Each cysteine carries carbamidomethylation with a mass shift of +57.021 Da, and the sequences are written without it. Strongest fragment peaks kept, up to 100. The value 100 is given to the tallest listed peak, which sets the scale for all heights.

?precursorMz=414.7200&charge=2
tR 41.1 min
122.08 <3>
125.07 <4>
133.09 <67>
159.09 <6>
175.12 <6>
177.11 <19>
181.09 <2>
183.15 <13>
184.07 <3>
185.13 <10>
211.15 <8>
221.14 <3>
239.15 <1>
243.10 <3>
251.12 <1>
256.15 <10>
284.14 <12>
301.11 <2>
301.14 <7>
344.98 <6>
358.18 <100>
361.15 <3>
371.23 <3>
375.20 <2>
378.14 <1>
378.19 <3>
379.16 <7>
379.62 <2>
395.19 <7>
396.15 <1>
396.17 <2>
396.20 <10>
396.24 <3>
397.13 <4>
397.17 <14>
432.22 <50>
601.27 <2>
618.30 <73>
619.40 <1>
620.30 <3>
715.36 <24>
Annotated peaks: y1 = 175.12; y3 = 375.20; y4 = 432.22; y5 = 618.30; y6 = 715.36; y6 2+ = 358.18; b2 = 211.15; y5-NH3 2+ = 301.14; a2 = 183.15; internal PW-CO = 256.15; internal PW = 284.14; W immonium = 159.09
Likeliest peptide: LPWGAER - 90%
Modifications: none; Mass error: -4.3 ppm; Matched intensity: 62%; Cleavages seen: 5 of 6; Protein: Sperm-associated microtubule inner protein 4 (SPMIP4, Q8N865); Protein's organism: Homo sapiens; Order not shown by the fragments: A5-E6

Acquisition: Sample from Homo sapiens. The protease used was trypsin. Fragmentation used: HCD.